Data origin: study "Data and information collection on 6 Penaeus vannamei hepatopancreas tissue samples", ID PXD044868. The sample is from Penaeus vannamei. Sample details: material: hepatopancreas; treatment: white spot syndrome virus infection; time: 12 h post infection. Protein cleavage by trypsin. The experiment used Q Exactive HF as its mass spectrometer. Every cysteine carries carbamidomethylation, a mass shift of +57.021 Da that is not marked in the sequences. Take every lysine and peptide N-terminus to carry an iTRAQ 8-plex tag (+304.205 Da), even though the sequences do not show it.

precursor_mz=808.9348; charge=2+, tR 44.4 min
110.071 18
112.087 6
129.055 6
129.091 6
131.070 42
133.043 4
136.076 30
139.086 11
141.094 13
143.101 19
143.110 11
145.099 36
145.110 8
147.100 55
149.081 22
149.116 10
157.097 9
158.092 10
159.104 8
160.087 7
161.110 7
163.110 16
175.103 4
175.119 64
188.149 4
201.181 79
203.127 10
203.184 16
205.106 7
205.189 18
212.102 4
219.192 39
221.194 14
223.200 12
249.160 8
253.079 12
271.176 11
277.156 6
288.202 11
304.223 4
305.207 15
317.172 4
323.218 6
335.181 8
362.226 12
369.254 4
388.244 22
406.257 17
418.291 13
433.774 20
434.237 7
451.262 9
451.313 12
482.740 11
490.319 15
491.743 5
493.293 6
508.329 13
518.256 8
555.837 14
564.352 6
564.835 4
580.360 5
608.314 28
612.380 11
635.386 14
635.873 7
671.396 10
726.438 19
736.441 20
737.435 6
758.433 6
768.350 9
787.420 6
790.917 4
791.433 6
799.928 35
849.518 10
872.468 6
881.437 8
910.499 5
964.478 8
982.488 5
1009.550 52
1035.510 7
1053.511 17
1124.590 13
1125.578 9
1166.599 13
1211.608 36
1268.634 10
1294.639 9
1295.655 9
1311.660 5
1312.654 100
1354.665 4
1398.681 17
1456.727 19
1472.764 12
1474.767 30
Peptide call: TSDCLTALYLR (confident)
Mods: only the fixed ones; Chemical formula: C63[13C]7H117N18[15N]O22S; Calculated mass: 1615.8546 Da; Precursor error: +0.2 ppm; Explained intensity: 31%; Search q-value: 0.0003; Protein: Cytochrome P450 2J3 (C7M84_007246, A0A423TCP3); Position in protein: 259-269; Protein's organism: Penaeus vannamei; Observed mass: 1615.855 Da; Residues the ladder does not order: none
Fragment ions:
imm(R-NH3) 112.087
imm(C(cam)) 133.043
imm(Y) 136.076
y1-NH3 158.092
y1 175.119
y2-NH3 271.176
y2 288.202
b1 406.257
y3-NH3 434.237
y3 451.262
b2 493.293
y4 564.352
b3 608.314
y5 635.386
y6 736.441
b4 768.350
prec-H2O++ 799.928
y7 849.518
b5 881.437
b6-H2O 964.478
b6 982.488
y8 1009.550
b7-H2O 1035.510
b7 1053.511
y9 1124.590
b8 1166.599
y10 1211.608
b9-H2O 1311.660